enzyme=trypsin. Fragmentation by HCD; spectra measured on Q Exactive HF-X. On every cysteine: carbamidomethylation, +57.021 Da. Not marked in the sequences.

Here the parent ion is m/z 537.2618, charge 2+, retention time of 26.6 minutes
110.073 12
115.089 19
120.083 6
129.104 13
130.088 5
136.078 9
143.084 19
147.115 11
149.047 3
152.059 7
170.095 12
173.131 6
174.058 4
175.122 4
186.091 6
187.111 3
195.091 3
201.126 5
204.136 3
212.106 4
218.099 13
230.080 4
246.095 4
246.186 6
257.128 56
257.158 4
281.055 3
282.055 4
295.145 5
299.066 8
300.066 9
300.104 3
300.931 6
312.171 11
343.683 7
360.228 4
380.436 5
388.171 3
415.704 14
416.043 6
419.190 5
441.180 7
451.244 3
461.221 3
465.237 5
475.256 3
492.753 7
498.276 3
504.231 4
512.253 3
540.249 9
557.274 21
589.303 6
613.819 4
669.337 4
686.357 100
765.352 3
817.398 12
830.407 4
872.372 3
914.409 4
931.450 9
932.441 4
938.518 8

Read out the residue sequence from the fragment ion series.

The neutral mass is 1072.509 Da for the 2+ precursor at m/z 537.2618.

The y series goes from the C-terminus, and its starting value is water plus a proton (19.018):
y1 147.115: +128.097 = K
y2 246.186: +99.071 = V
y3 360.228: +114.042 = N
y4 475.256: +115.028 = D
y5 589.303: +114.047 = N
y6 686.357: +97.054 = P
y7 817.398: +131.041 = M
y8 931.450: +114.052 = N
Final y -> MH+: 142.07 = perhaps A + A

We read the b series from the N-terminus, starting from a proton (1.007):
b2 143.084: +142.077 = perhaps A + A
b3 257.128: +114.044 = N
b4 388.171: +131.043 = M

Sequence with mass gaps: <142.077>NMPNDNVK.

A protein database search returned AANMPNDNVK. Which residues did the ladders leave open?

142.077 Da is AA, whose residues add up to 142.074.
Total: 1072.497 Da calculated, 1072.509 Da from the precursor.

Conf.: high, 99%
Peak assignments: 147.115 y1+; 246.186 y2+; 360.228 y3+; 475.256 y4+; 589.303 y5+; 686.357 y6+; 343.683 y6++; 817.398 y7+; 931.450 y8+; 143.084 b2+; 257.128 b3+; 388.171 b4+; 129.104 y1-H2O+; 130.088 y1-NH3+; 669.337 y6-NH3+; 914.409 y8-NH3+; 115.089 a2+; 186.091 int(AN); 212.106 int(PN); 218.099 int(NM-CO); 230.080 int(ND); 246.095 int(NM); 441.180 int(PNDN); 540.249 int(PNDNV)